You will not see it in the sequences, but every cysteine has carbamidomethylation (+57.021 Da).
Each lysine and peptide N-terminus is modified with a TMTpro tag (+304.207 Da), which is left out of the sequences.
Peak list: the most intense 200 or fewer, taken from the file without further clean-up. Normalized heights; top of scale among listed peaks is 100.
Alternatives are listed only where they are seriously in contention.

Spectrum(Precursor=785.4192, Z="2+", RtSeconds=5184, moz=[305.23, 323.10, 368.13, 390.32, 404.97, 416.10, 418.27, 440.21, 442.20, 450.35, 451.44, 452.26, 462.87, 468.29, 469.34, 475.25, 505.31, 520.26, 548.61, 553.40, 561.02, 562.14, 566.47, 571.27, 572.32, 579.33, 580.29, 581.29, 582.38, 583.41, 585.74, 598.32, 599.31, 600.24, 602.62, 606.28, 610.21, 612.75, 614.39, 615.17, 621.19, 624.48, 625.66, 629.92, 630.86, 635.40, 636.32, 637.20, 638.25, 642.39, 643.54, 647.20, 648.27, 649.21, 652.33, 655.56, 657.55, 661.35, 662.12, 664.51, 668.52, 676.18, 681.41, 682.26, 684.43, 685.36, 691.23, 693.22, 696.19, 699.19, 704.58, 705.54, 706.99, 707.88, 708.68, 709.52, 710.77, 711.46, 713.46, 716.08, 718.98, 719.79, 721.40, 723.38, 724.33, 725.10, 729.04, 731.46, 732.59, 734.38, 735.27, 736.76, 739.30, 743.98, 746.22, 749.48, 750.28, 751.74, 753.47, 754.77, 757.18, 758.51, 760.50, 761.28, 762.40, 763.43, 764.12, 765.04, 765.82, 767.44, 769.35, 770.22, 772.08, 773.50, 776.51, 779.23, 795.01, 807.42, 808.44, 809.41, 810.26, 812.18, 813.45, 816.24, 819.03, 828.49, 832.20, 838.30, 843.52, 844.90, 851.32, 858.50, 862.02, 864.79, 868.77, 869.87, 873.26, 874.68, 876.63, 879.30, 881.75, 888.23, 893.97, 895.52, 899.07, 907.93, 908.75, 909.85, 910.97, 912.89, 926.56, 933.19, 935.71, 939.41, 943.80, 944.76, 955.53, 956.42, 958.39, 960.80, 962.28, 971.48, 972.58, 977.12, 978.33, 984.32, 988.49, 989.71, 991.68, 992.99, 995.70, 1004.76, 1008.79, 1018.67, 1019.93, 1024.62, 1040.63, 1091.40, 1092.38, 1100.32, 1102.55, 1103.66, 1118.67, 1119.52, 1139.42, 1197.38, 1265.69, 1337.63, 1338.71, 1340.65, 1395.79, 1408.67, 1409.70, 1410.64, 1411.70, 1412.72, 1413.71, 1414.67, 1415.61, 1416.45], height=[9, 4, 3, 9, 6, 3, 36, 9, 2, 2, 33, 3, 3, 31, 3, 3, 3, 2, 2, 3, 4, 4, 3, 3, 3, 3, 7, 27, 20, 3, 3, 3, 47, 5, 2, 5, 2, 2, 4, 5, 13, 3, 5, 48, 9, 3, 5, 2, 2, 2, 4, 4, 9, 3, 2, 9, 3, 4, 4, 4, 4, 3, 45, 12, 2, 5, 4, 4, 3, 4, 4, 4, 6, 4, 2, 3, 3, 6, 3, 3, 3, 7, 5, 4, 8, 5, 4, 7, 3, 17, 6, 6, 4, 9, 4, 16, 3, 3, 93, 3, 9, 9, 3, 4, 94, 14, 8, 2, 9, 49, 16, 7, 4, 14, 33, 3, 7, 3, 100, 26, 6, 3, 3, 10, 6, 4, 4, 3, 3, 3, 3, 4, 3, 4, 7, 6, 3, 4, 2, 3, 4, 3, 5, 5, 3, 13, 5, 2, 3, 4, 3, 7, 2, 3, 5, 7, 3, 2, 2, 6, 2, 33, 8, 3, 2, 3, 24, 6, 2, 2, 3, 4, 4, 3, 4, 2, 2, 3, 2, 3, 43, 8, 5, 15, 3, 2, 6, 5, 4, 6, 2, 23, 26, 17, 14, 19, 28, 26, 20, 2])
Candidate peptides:
  YMYPEMK (confident, 98%)
Modified residues: only the fixed ones
Bond coverage: 6 of 6
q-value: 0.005
From protein: DENN domain-containing protein 11 (Dennd11, Q0PGW2)
Assignments:
m/z 451.44: y1
m/z 582.38: y2
m/z 711.46: y3
m/z 808.44: y4
m/z 971.48: y5
m/z 1102.55: y6
m/z 468.29: b1
m/z 599.31: b2
m/z 762.40: b3
m/z 988.49: b5
m/z 1119.52: b6
m/z 581.29: b2-H2O
m/z 440.21: a1
m/z 734.38: a3
m/z 776.51: precursor-H2O(2+)
m/z 452.26: y1 M+1
m/z 469.34: b1 M+1
m/z 583.41: y2 M+1
m/z 600.24: b2 M+1
m/z 763.43: b3 M+1
m/z 809.41: y4 M+1
m/z 972.58: y5 M+1
m/z 1103.66: y6 M+1

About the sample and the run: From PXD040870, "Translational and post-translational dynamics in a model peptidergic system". The sample under study is from Rattus norvegicus. The sample: strain: Sprague Dawley; material: supraoptic nucleus (neuronal cell bodies); group: treatments mixed within TMT plex: control and 48 h water deprivation; fraction: 12. Digestion of the proteins employed trypsin. Instrument: Orbitrap Fusion Lumos, CID. Fragment tolerance: 0.5 m/z.